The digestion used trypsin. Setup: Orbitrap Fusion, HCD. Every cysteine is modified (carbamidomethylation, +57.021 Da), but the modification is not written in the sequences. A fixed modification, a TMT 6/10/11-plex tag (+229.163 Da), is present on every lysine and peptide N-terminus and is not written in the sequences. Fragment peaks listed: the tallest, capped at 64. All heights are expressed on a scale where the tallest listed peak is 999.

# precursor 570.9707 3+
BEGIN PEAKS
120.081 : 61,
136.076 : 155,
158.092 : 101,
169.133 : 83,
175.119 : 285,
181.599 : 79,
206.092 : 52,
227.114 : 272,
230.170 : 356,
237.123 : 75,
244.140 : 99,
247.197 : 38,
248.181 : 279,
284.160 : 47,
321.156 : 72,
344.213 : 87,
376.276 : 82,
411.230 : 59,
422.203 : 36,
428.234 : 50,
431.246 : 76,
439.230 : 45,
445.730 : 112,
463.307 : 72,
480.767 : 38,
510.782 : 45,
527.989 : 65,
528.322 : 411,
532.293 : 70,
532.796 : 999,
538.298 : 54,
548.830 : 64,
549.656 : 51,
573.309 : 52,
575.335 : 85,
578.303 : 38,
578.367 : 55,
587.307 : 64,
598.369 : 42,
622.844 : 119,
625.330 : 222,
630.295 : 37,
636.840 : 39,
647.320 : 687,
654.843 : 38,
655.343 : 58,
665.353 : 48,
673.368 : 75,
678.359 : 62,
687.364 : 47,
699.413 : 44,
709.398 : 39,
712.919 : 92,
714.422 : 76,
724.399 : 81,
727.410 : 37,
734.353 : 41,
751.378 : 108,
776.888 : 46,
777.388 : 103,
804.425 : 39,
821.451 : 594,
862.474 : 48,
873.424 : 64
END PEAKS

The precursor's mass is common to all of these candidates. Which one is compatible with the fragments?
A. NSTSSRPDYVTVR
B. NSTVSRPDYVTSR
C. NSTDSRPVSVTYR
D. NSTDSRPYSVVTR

NSTDSRPVSVTYR (C). Counting the matched b and y ions gives 5 for A, 5 for B, 17 for C and 11 for D.

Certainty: 0.99
Fragment matches:
| m/z | ion |
|---|---|
| 532.796 | y9^2 |
| 647.320 | b4 |
| 821.451 | y7 |
| 230.170 | intact tag |
| 175.119 | y1 |
| 625.330 | y5 |
| 136.076 | imm Y |
| 445.730 | b6^2 |
| 158.092 | y1-17 |
| 244.140 | SR internal |
| 344.213 | b1 |
| 724.399 | y6 |
| 431.246 | b2 |
| 321.156 | y2-17 |
| 532.293 | b3 |
| 587.307 | b9^2 |
| 873.424 | b6-17 |
| 678.359 | b11-18^2 |
| 411.230 | y7^2 |
| 538.298 | y4 |
| 687.364 | b11^2 |
| 284.160 | PVS internal |
| 439.230 | y3 |
| 734.353 | b5 |
| 636.840 | b10^2 |
| 804.425 | y7-17 |
| 480.767 | y8-17^2 |
| 578.303 | b9-18^2 |
| 630.295 | b4-17 |
| 422.203 | y3-17 |